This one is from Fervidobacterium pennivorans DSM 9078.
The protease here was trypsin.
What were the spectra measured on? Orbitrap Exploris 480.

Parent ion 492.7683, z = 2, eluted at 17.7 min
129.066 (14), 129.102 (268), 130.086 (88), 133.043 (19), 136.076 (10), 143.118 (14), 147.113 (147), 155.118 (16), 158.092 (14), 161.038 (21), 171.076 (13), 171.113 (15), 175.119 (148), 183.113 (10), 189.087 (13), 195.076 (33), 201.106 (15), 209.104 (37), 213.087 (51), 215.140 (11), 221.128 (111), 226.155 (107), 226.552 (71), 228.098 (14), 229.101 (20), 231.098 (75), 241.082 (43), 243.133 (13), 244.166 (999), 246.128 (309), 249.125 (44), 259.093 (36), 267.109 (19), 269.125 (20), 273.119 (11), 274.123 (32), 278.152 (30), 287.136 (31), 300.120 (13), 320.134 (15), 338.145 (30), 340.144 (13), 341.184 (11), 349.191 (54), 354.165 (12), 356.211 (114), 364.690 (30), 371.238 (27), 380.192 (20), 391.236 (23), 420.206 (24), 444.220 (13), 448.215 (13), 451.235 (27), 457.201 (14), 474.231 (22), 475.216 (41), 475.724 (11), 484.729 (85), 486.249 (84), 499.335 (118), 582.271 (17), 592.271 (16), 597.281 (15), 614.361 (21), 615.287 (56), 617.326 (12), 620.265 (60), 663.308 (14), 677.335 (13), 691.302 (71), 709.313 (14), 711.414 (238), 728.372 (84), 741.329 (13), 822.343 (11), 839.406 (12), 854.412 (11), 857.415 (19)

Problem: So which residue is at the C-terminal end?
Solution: R, that is, arginine.

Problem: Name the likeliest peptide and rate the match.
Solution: C[+57.0215]IPDKPVR
Match confidence: high

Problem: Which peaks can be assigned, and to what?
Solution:
| m/z | ion |
|---|---|
| 175.119 | y1 |
| 371.238 | y3 |
| 499.335 | y4 |
| 614.361 | y5 |
| 711.414 | y6 |
| 356.211 | y6(2+) |
| 274.123 | b2 |
| 158.092 | y1-NH3 |
| 133.043 | a1 |
| 246.128 | a2 |
| 341.184 | int PDK |

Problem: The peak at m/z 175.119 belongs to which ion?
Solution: m/z: 175.119 | Ion: y1 | Description: the last residue (R), charge 1+

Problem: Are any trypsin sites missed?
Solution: None were missed.

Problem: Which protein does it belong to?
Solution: Translation initiation factor IF-2 (infB, H9UEB1), residues 343 to 350.

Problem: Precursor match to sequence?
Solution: That is an error of -0.2 ppm, since the calculated m/z is 492.7684.